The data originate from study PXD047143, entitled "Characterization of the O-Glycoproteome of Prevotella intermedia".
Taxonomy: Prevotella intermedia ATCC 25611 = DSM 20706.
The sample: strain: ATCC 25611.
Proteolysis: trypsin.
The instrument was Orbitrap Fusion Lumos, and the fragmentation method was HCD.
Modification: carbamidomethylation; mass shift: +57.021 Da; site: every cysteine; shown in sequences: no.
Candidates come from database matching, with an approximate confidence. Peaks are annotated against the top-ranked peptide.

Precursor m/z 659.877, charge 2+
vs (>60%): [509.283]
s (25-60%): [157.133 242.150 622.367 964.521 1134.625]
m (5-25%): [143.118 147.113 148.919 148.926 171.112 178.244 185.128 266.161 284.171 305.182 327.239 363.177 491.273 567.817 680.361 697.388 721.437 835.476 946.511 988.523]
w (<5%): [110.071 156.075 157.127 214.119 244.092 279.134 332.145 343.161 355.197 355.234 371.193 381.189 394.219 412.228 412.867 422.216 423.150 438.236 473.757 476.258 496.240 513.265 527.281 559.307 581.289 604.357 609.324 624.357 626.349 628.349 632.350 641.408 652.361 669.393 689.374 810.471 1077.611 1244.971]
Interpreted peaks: 147.113 y1 +K, 284.171 y2 +H, 412.228 y3 +Q, 509.283 y4 +P, 622.367 y5 +L, 721.437 y6 +V, 835.476 y7 +N, 964.521 y8 +E, 1077.611 y9 +L, 1134.625 y10 +G, 567.817 y10^2+, 624.357 y11^2+ +I, 185.128 b2 +AI, 242.150 b3 +G, 355.234 b4 +L, 697.388 b7 +ENV, 810.471 b8 +L, 266.161 y2-H2O, 394.219 y3-H2O, 491.273 y4-H2O, 946.511 y8-H2O, 473.757 y8-H2O^2+, 559.307 y10-NH3^2+, 581.289 b6-NH3, 680.361 b7-NH3, 157.133 a2, 327.239 a4, 669.393 a7, 143.118 internal IG-CO, 171.112 internal IG, 214.119 internal NV, 244.092 internal EN, 343.161 internal ENV, 363.177 internal PQH, 476.258 internal LPQH, 110.071 H immonium
Sequence: AIGLENVLPQHK
Est. probability: 99%
Calculated monoisotopic mass: 1317.7405 Da | Intensity explained: 81% | Protein's organism: Prevotella intermedia | Precursor neutral mass: 1317.739 Da | Order not fixed by the main ion series: none